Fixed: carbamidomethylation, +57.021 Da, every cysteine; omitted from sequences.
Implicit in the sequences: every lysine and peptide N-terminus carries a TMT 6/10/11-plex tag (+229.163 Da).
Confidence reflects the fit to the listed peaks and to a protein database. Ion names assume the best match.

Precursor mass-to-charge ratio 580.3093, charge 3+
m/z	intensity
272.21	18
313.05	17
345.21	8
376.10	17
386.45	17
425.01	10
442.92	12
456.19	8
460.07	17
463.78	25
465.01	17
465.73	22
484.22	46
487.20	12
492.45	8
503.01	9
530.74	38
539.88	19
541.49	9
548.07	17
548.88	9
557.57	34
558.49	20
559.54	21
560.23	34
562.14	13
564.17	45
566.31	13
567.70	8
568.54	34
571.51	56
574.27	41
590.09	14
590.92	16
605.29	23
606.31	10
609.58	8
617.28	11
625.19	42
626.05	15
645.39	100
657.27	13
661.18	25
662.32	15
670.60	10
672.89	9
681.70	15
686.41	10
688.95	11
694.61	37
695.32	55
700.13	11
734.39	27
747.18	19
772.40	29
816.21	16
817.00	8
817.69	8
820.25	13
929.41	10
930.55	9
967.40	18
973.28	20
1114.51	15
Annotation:
y(2)	272.21
y(5)	625.19
y(6)	772.40
y(7)++	460.07
b(4)	657.27
b(5)	820.25
b(6)	967.40
b(6)++	484.22
b(7)	1114.51
b(7)++	557.57
b(9)++	670.60
b(10)++	734.39
p-H2O+++	574.27
y(5) M+1	626.05
First choice: VLTNYM[+15.9949]FPQQPR
ID confidence: 90%
Mods: oxidation on M6
Formula: C76[13C]4H124N19[15N]O21S
Mass error: -0.8 ppm
Share of listed intensity explained: 26%
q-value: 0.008
Order not fixed by the main ion series: V1-N4, P8-Q9, P11-R12

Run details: Organisms in this study: Homo sapiens and Mus musculus. The proteins had been digested by trypsin. Fragmentation used: CID. The fragment scans are low resolution (about ±0.5 m/z).